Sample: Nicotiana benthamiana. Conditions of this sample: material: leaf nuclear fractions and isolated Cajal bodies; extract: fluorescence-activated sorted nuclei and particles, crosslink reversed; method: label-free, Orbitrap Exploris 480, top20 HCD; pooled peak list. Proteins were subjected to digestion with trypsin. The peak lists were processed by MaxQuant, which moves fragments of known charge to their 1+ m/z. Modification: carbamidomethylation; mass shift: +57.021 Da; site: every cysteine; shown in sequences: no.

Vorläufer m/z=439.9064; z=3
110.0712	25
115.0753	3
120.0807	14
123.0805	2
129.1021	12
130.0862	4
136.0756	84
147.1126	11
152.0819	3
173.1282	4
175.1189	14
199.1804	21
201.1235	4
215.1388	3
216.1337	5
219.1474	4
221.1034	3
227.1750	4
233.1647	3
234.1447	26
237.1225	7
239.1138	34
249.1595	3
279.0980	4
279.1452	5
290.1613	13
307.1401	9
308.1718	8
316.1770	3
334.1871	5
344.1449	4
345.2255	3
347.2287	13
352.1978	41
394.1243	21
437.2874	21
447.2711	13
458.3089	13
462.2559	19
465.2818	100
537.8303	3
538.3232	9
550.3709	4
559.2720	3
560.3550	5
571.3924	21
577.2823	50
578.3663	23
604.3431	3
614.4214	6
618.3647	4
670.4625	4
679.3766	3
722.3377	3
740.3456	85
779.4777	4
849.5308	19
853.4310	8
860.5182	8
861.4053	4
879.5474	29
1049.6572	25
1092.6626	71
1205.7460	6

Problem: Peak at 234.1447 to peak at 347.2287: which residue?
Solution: It works out to 113.0840, which fits leucine or isoleucine (L/I) (residue mass 113.0841).

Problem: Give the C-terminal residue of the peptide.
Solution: It is lysine (K).

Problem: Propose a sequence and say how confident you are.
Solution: HTLIIYDDLSK [firm, 99%]

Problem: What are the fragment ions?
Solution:
465.2818 → b4
740.3456 → y6
136.0756 → imm. Y
577.2823 → y5
352.1978 → b3
239.1138 → b2
234.1447 → y2
110.0712 → imm. H
578.3663 → b5
199.1804 → internal-LI-CO
394.1243 → internal-YDD
437.2874 → a4
462.2559 → y4
347.2287 → y3
447.2711 → b4-H2O
129.1021 → y1-H2O
147.1126 → y1
853.4310 → y7
334.1871 → b3-H2O
216.1337 → y2-H2O
560.3550 → b5-H2O
227.1750 → internal-LI
173.1282 → internal-LS-CO
550.3709 → a5
130.0862 → y1-NH3
201.1235 → internal-LS
279.0980 → internal-YD
344.1449 → internal-DDL
215.1388 → internal-TL
559.2720 → y5-H2O
722.3377 → y6-H2O
221.1034 → b2-H2O

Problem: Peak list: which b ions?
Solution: b2, b3, b4 and b5.

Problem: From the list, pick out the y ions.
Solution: y1, y2, y3, y4, y5, y6 and y7.

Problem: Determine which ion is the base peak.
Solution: The m/z 465.2818 peak is b4, meaning the first 4 residues (HTLI), charge 1+.

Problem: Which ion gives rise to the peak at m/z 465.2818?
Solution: The ion observed at m/z 465.2818 is b4. It represents the first 4 residues (HTLI), charge 1+.